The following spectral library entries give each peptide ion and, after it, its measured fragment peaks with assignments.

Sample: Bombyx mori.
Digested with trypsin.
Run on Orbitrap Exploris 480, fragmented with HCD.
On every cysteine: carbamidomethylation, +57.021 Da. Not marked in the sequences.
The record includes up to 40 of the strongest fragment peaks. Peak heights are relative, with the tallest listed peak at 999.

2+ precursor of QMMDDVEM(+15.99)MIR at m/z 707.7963
147.113	236	?
167.082	574	?
173.129	126	?
175.119	470	y1
183.150	203	?
184.109	462	?
185.165	999	?
197.129	156	?
213.160	328	?
214.102	340	?
232.112	289	a2
242.096	303	b2-H2O
260.107	195	b2
260.198	315	?
335.136	186	?
362.102	234	internal MDD
374.121	154	b3-NH3
419.245	125	y3
456.319	781	?
488.165	125	b4-H2O
502.282	164	y4-CH4SO
520.291	148	?
566.281	155	y4
631.326	331	y5-CH4SO
644.365	310	?
666.793	403	?
695.324	340	y5
698.790	200	precursor-H2O++
730.394	319	y6-CH4SO
756.512	152	?
794.392	217	y6
845.421	355	y7-CH4SO
909.421	262	y7
960.449	519	y8-CH4SO
961.473	231	?
1024.446	359	y8
1091.490	693	y9-CH4SO
1155.487	333	y9
1187.673	147	?
1201.653	316	?
Confidence: 0.90
Other contenders: QMMDDVEMM(+15.99)IR (prob. 0.05)

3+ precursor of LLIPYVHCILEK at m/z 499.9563
175.119	50	?
183.150	66	internal IP-CO
199.181	999	a2
201.124	72	?
211.145	57	internal IP
227.176	606	b2
233.129	385	internal PY-CO
240.135	43	?
243.134	175	internal LE
244.166	108	?
258.145	123	y2-H2O
261.124	347	internal PY
276.156	115	y2
298.097	62	internal HC
329.146	57	?
360.193	78	internal PYV
371.691	83	?
372.185	48	?
385.688	55	?
389.240	89	y3
400.214	129	y6++
449.747	93	y7++
497.253	60	internal PYVH
524.266	62	internal HCIL
531.276	90	y8++
579.804	793	y9++
636.847	45	?
653.309	70	?
657.278	91	internal PYVHC
662.357	202	y5
728.421	60	?
770.371	135	internal PYVHCI
786.405	44	?
799.415	409	y6
883.451	138	?
898.482	263	y7
1012.492	94	?
1061.544	175	y8
1062.562	83	?
1158.597	127	y9
Confidence: 0.99